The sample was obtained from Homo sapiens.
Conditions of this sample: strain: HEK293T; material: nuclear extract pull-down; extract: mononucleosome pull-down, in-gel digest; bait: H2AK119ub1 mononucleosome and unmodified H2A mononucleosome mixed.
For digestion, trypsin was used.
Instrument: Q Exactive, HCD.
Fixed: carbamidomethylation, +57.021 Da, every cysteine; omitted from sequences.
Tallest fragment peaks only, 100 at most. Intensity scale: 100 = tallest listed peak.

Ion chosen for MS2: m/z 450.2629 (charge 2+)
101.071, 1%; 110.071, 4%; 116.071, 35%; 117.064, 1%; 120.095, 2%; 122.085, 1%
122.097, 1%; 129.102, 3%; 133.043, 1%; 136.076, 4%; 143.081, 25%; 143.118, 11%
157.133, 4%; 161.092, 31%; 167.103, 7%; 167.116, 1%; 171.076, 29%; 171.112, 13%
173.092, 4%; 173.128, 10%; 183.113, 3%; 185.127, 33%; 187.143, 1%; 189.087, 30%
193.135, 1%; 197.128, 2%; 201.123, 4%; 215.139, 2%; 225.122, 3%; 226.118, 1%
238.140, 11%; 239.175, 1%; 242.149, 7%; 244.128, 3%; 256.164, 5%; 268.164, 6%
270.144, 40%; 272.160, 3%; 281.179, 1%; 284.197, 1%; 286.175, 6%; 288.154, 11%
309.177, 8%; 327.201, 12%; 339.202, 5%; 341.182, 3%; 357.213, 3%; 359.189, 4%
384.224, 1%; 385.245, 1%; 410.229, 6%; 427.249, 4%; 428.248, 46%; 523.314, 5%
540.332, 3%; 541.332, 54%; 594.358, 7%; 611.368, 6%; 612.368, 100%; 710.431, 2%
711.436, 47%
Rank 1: STVALTAAR[+10.0083] 0.99
Modifications: a heavy SILAC label on R9; Formula: C31[13C]6H68N8[15N]4O13; Theoretical neutral mass: 898.5111 Da; Error: +0.1 ppm; Bond coverage: 7 of 8; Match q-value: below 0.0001; Protein's organism: Homo sapiens; Observed mass: 898.511 Da; Order not fixed by the main ion series: S1-T2
Matched peaks: internal AA = 143.081 | internal VA-CO = 143.118 | a2 = 161.092 | y1-H2O = 167.116 | b2-H2O = 171.076 | internal VA = 171.112 | internal TA = 173.092 | internal TV-CO = 173.128 | internal TV-H2O = 183.113 | y1 = 185.127 | internal LT-CO = 187.143 | b2 = 189.087 | internal LT-H2O = 197.128 | internal TV = 201.123 | internal LT = 215.139 | internal TAA-H2O = 226.118 | internal TAA = 244.128 | y2 = 256.164 | internal ALT-H2O = 268.164 | b3-H2O = 270.144 | internal TVA = 272.160 | internal VAL = 284.197 | internal ALT = 286.175 | b3 = 288.154 | y3 = 327.201 | b4-H2O = 341.182 | internal ALTA = 357.213 | b4 = 359.189 | internal TVAL = 385.245 | y4 = 428.248 | y5 = 541.332 | y6-H2O = 594.358 | y6 = 612.368 | y7 = 711.436